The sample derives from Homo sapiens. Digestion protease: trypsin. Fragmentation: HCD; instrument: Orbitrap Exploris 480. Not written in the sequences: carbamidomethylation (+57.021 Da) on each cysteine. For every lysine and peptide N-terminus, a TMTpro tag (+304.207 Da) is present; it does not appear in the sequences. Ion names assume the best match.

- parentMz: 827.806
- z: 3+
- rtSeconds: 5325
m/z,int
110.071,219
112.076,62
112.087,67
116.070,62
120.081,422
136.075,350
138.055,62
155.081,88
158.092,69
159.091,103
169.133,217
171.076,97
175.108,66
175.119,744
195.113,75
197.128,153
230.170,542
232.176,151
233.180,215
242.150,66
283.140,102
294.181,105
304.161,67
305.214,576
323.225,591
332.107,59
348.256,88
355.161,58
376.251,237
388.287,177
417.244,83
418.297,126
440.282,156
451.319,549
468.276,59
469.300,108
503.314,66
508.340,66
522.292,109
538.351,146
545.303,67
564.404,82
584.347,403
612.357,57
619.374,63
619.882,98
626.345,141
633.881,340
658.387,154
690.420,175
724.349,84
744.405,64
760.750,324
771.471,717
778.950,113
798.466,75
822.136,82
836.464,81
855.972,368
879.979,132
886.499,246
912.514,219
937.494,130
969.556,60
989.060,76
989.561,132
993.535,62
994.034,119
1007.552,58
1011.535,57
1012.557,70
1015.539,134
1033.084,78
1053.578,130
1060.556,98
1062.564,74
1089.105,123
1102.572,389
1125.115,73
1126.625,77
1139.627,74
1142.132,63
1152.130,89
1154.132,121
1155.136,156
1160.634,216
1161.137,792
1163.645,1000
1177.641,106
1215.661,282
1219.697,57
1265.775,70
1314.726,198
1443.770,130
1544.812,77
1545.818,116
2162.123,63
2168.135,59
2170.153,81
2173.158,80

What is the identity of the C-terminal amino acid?
Arginine, R.

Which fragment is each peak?
175.119 [y1 +R], 304.161 [y2 +E], 417.244 [y3 +I], 545.303 [y4 +Q], 658.387 [y5 +L], 771.471 [y6 +L], 886.499 [y7 +D], 1015.539 [y8 +E], 1102.572 [y9 +S], 1215.661 [y10 +L], 1314.726 [y11 +V], 1443.770 [y12 +E], 1544.812 [y13 +T], 989.060 [y14++ +K], 1053.578 [y15++ +E], 376.251 [b1 +A], 469.300 [b3++ +EK], 584.347 [b5++ +TE], 633.881 [b6++ +V], 690.420 [b7++ +L], 798.466 [b9++ +SE], 855.972 [b10++ +D], 912.514 [b11++ +L], 1033.084 [b13++ +LQ], 158.092 [y1-NH3], 348.256 [a1], 822.136 [p-NH3+++], 332.107 [int. SED], 112.087 [imm(R-NH3)], 305.214 [whole tag], 989.561 [y14++ isotope], 1545.818 [y13 isotope]

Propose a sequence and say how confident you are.
AEKTEVLSEDLLQIER
Confidence: high

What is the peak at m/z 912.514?
The peak at m/z 912.514 comes from b11++, that is, the first 11 residues (AEKTEVLSEDL), charge 2+.

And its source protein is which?
Rho GTPase-activating protein 17 (ARHGAP17, Q68EM7), residues 19 to 34.

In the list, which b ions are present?
b1, b3, b5, b6, b7, b9, b10, b11 and b13.

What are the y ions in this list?
y1, y2, y3, y4, y5, y6, y7, y8, y9, y10, y11, y12, y13, y14 and y15.